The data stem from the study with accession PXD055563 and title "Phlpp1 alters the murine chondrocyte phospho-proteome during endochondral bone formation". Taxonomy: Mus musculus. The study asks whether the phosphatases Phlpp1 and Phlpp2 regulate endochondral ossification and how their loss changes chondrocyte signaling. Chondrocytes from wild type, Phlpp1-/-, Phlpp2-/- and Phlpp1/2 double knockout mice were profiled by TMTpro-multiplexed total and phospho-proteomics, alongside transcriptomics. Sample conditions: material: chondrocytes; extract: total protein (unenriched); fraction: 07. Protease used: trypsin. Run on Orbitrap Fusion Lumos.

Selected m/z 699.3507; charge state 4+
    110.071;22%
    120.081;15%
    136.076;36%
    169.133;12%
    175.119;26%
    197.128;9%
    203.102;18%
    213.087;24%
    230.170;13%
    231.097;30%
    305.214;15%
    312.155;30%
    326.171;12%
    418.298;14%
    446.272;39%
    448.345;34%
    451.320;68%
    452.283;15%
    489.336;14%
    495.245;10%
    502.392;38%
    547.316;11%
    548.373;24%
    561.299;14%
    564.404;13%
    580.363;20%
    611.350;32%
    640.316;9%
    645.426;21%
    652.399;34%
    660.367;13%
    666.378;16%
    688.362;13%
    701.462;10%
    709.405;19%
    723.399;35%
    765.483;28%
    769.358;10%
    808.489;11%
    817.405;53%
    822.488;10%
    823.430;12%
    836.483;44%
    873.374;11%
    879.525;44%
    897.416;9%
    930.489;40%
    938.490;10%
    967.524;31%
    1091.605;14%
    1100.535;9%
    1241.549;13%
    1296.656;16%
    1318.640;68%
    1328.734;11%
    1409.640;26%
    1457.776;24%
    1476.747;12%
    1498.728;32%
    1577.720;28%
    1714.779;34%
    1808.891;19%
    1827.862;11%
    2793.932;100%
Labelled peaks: 175.119 is y1 +R; 446.272 is y4 +TAV; 561.299 is y5 +D; 660.367 is y6 +V; 823.430 is y7 +Y; 1100.535 is y9 +NY; 1296.656 is y11 +PV; 1577.720 is y14 +SGD[+21.9819]; 1714.779 is y15 +H; 1827.862 is y16 +I; 452.283 is b1 +[+304.2071]-F; 666.378 is b3 +VD; 723.399 is b4 +G; 836.483 is b5 +L; 967.524 is b6 +M; 1498.728 is b11; 1808.891 is b14 +PVN; 640.316 is y11-NH3^2; 808.489 is a5; 110.071 is imm(H); 120.081 is imm(F); 136.076 is imm(Y); 305.214 is intact tag
Assignment: [+304.2071]-FVDGLMIHSGDPVNYYVDTAVR with a sodium ion in place of a proton (+21.982 Da) (unlocalised) (fairly high, 90%)